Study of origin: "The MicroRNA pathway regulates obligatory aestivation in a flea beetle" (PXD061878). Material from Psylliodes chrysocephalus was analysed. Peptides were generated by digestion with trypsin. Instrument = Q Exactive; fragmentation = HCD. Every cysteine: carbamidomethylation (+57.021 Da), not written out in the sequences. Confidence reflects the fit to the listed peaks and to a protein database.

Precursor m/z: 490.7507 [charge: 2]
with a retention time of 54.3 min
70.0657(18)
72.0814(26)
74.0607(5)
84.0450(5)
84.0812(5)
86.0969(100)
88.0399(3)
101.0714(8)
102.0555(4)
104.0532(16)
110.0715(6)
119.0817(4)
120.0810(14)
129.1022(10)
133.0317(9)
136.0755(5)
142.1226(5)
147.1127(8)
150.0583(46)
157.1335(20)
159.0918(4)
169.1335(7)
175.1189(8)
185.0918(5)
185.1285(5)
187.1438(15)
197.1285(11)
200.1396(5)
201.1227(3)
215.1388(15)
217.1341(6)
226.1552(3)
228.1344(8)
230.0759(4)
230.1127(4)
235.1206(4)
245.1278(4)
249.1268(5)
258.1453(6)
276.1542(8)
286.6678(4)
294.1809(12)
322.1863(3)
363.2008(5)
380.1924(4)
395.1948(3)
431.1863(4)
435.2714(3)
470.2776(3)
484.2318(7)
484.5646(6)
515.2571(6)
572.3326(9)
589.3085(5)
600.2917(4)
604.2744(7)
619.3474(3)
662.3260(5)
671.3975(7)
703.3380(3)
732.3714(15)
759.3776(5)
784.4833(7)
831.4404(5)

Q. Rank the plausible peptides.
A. KPPFFDVM
Probability: 95%

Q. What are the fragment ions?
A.
ion	m/z
P immonium	70.0657
V immonium	72.0814
K-NH3 immonium	84.0812
D immonium	88.0399
M immonium	104.0532
F immonium	120.0810
y1	150.0583
b2	226.1552
y2	249.1268
b4	470.2776
int(PPFFD)	604.2744
b6	732.3714
b7	831.4404

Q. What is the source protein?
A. Cytoplasmic aconitate hydratase (PSYICH_LOCUS13773, A0A9P0DBD9), residues 650 to 657.